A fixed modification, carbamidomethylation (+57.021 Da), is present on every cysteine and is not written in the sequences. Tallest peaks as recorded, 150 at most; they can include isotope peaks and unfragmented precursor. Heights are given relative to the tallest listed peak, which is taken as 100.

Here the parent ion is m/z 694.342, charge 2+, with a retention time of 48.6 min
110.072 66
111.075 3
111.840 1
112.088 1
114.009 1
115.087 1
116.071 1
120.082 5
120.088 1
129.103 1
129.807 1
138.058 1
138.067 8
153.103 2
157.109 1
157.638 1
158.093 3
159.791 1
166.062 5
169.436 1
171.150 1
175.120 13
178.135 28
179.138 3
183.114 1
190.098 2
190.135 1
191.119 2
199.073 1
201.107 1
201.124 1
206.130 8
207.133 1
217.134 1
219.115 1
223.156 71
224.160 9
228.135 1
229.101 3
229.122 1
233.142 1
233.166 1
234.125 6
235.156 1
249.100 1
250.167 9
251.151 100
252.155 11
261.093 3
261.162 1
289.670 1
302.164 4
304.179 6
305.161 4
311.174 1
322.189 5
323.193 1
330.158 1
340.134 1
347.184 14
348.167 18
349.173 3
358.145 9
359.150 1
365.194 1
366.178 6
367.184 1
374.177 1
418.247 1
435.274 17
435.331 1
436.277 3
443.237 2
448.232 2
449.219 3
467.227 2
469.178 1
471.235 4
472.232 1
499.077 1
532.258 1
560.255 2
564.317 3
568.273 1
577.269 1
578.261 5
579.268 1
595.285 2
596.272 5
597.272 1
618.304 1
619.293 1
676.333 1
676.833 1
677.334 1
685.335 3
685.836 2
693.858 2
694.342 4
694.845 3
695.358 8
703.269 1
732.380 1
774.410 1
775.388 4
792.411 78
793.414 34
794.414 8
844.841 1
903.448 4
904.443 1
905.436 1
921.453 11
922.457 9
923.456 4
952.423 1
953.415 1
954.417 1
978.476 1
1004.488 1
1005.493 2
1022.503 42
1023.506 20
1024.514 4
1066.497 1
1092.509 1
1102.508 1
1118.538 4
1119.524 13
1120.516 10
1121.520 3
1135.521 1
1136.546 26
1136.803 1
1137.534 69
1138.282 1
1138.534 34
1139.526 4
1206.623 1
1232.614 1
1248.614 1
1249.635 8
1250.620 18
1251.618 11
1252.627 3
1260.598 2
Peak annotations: 175.120 (y1 +R); 322.189 (y2 +F); 435.274 (y3 +I); 564.317 (y4 +E); 792.411 (y6 +PM); 921.453 (y7 +E); 1022.503 (y8 +T); 1137.534 (y9 +N[Deamidated]); 1250.620 (y10 +L); 251.151 (b2 +HL); 366.178 (b3 +N[Deamidated]); 467.227 (b4 +T); 596.272 (b5 +E); 953.415 (b8 +PME); 1066.497 (b9 +I); 157.109 (y1-H2O); 158.093 (y1-NH3); 304.179 (y2-H2O); 305.161 (y2-NH3); 418.247 (y3-NH3); 775.388 (y6-NH3); 903.448 (y7-H2O); 1004.488 (y8-H2O); 1119.524 (y9-H2O); 1232.614 (y10-H2O); 233.142 (b2-H2O); 348.167 (b3-H2O); 449.219 (b4-H2O); 578.261 (b5-H2O); 223.156 (a2); 568.273 (a5); 685.335 (precursor-H2O++); 694.342 (precursor++); 201.107 (int. PM-CO); 229.101 (int. PM); 233.166 (int. IF-CO); 261.093 (int. ME); 261.162 (int. IF); 340.134 (int. EPM-H2O); 358.145 (int. EPM); 374.177 (int. MEI); 110.072 (imm(H)); 112.088 (imm(R-NH3)); 120.082 (imm(F)); 111.075 (imm(H) M+1); 224.160 (a2 M+1); 252.155 (b2 M+1); 323.193 (y2 M+1); 349.173 (b3-H2O M+1); 359.150 (int. EPM M+1); 367.184 (b3 M+1); 436.277 (y3 M+1); 579.268 (b5-H2O M+1); 597.272 (b5 M+1); 685.836 (precursor-H2O++ M+1); 694.845 (precursor++ M+1); 793.414 (y6 M+1); 794.414 (y6 M+2); 904.443 (y7-H2O M+1); 922.457 (y7 M+1); 923.456 (y7 M+2); 954.417 (b8 M+1); 1023.506 (y8 M+1); 1024.514 (y8 M+2); 1138.534 (y9 M+1); 1251.618 (y10 M+1); 1252.627 (y10 M+2)
Ranked matches: {"HLN[Deamidated]TEPMEIFR": 0.95}
Mods: deamidation on N3 | Calculated mass: 1386.6602 Da | Bonds covered: 9 of 10 | Taxon: Homo sapiens | Neutral mass: 1386.669 Da

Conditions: The sample comes from Homo sapiens. Proteins were proteolysed with trypsin. Precursors were fragmented using HCD.